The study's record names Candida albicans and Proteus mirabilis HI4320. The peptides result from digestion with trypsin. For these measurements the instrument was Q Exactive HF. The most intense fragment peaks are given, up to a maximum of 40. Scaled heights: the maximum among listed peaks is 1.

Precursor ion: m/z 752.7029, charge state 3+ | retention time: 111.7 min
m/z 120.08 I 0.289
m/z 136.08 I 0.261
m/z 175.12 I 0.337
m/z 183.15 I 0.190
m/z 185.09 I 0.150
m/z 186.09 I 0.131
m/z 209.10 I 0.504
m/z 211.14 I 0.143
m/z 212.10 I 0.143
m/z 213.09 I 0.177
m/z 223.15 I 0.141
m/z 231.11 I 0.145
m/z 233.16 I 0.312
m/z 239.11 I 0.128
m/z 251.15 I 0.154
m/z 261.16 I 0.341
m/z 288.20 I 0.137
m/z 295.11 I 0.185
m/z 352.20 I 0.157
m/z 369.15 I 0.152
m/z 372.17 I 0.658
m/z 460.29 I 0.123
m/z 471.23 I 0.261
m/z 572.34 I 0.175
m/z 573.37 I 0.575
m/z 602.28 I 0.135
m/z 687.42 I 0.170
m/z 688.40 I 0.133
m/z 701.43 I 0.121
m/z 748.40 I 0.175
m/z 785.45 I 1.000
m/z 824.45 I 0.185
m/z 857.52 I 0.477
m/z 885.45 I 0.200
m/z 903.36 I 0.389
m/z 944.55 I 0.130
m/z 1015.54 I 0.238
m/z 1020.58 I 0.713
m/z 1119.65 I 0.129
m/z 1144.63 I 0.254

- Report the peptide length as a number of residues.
  20 amino acid residues.

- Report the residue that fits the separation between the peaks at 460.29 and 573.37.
  Peak-to-peak difference 113.08; matches leucine or isoleucine (L/I), residue mass 113.08.

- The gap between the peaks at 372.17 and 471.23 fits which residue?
  Gap of 99.06 observed, consistent with residue mass 99.07 for valine (V).

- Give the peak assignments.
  [(175.12, "y1"), (288.20, "y2"), (460.29, "y4"), (573.37, "y5"), (688.40, "y6"), (785.45, "y7"), (1015.54, "y9"), (209.10, "b2"), (372.17, "b3"), (471.23, "b4"), (602.28, "b5"), (903.36, "b8"), (183.15, "int(PL-CO)"), (185.09, "int(DP-CO)"), (211.14, "int(PL)"), (213.09, "int(DP)"), (136.08, "imm(Y)")]

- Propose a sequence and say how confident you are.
  AHYVMGEDPLQTEPDLATIR (0.99)

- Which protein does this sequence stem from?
  Formate dehydrogenase subunit alpha (AM402_20170, A0AAJ0SPV5, Proteus mirabilis), residues 397 to 416 (shared; other genes: 3).

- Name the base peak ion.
  The ion at m/z 785.45 is y7, corresponding to the last 7 residues (PDLATIR), charge 1+.

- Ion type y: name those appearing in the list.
  y1, y2, y4, y5, y6, y7 and y9.

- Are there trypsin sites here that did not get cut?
  No missed sites.